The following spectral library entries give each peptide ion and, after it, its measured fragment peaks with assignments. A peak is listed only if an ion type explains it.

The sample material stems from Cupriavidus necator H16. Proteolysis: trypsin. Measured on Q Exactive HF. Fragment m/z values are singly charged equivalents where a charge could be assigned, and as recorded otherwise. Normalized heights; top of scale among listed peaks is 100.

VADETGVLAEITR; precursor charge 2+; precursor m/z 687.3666
102.055 = 14.9% "E immonium" | 143.118 = 98.1% "a(2)" | 158.093 = 13.5% "y(1)-NH3"
159.077 = 19.7% "TG internal" | 171.113 = 66.2% "b(2)" | 175.119 = 48.9% "y(1)"
187.072 = 37.5% "AD internal" | 217.082 = 14.1% "DE-CO internal" | 245.077 = 40.9% "DE internal"
258.145 = 12.5% "a(3)" | 276.166 = 15.3% "y(2)" | 286.140 = 67.0% "b(3)"
316.115 = 12.9% "ADE internal" | 389.250 = 19.5% "y(3)" | 518.294 = 25.4% "y(4)"
589.334 = 51.5% "y(5)" | 702.420 = 80.2% "y(6)" | 858.502 = 100.0% "y(8)"
959.550 = 77.0% "y(9)" | 1088.582 = 11.9% "y(10)" | 1203.615 = 30.3% "y(11)"
Chance of being right: 99%